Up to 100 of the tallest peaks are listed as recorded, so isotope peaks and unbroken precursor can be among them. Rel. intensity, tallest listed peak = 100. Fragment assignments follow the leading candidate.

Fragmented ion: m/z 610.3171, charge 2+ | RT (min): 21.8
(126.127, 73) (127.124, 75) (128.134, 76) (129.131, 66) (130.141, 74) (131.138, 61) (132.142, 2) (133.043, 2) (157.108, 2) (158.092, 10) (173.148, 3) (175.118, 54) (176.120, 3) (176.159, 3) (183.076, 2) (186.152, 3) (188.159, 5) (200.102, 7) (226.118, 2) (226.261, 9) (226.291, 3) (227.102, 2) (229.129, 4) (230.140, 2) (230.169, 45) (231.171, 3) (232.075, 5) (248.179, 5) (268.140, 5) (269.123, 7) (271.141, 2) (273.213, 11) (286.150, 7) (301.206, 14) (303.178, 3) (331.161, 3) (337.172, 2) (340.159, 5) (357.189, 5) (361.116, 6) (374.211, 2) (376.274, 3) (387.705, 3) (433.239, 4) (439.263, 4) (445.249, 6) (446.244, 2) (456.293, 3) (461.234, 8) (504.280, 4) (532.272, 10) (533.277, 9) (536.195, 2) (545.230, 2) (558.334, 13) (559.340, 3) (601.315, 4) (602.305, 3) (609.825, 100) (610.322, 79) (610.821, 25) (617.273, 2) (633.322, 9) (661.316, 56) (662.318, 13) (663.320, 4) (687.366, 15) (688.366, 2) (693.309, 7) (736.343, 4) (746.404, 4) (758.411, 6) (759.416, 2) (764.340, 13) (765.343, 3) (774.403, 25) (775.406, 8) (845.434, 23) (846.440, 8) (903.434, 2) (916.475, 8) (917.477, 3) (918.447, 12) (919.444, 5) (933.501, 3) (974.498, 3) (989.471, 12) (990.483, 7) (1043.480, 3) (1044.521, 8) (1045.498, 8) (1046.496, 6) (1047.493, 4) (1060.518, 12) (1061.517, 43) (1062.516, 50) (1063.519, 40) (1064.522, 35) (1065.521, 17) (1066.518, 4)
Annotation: 175.118 -> y(1) +R, 456.293 -> y(4) +PLA, 687.366 -> y(6) +C(cam)A, 903.434 -> y(8) +TD, 693.309 -> b(4), 764.340 -> b(5) +A, 974.498 -> b(7) +PL, 1045.498 -> b(8) +A, 157.108 -> y(1)-H2O, 158.092 -> y(1)-NH3, 229.129 -> y(2)-NH3, 439.263 -> y(4)-NH3, 736.343 -> a(5), 601.315 -> precursor-H2O++, 610.322 -> precursor++, 133.043 -> C(cam) immonium, 230.169 -> tag ion, 126.127 -> reporter, 127.124 -> reporter, 128.134 -> reporter, 129.131 -> reporter, 130.141 -> reporter, 131.138 -> reporter, 132.142 -> reporter isotope, 176.120 -> y(1) isotope, 231.171 -> tag ion isotope, 610.821 -> precursor++ isotope, 688.366 -> y(6) isotope, 765.343 -> b(5) isotope, 1046.496 -> b(8) isotope, 1047.493 -> b(8) 2nd isotope
Putative IDs:
1. (tmt)-STDC(cam)APLAR	98%
Modifications: a TMT 6/10/11-plex tag on the N-terminus and carbamidomethylation on C4
Error: -2.7 ppm
Bond coverage: 6 of 8
Source protein: Scm-like with four MBT domains protein 1 (SFMBT1, Q9UHJ3)
Precursor neutral mass: 1218.620 Da

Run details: The biological source of the sample is Homo sapiens. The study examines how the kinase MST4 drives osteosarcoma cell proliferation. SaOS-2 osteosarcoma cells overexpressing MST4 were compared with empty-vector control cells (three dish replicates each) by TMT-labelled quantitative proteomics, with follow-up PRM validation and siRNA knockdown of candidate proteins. Cleavage enzyme: trypsin. The measurements used Orbitrap Fusion as the mass spectrometer and HCD for fragmentation.